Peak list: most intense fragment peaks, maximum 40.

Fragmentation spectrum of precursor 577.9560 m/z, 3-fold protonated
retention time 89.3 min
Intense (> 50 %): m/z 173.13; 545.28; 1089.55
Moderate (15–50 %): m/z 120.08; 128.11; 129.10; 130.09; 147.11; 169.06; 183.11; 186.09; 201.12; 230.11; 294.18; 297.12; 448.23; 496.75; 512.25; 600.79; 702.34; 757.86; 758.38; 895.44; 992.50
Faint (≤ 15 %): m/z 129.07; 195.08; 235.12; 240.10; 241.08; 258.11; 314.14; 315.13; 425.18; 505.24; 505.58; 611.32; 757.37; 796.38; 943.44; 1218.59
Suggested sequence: VTQGQEPPHFVSMFK (0.99)
Modifications: none; Calculated mass: 1730.8450 Da; Bonds covered: 11 of 14; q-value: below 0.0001; Source protein: Scinderin like a (scinla, A0A671V506); Location: 469-483; Neutral mass: 1730.846 Da
What each peak is: 120.08 Imm-F | 129.10 y1-H2O | 130.09 y1-NH3 | 147.11 y1 | 173.13 a2 | 183.11 b2-H2O | 186.09 internal-QG | 201.12 b2 | 230.11 internal-TQ | 235.12 internal-PH | 240.10 internal-QE-H2O | 258.11 internal-QE | 294.18 y2 | 297.12 internal-GQE-H2O | 314.14 internal-QGQ | 315.13 internal-GQE | 448.23 y7++ | 496.75 y8++ | 512.25 y4 | 545.28 y9++ | 600.79 y10-H2O++ | 611.32 y5 | 702.34 y12++ | 757.37 y13-H2O++ | 757.86 y13-NH3++ | 758.38 y6 | 895.44 y7 | 992.50 y8 | 1089.55 y9 | 1218.59 y10

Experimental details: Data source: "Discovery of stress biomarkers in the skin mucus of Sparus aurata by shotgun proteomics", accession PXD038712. Species of origin: Sparus aurata. Conditions of this sample: material: skin mucus; treatment: hypoxia. The sample was digested using trypsin. The mass spectrometer was Q Exactive.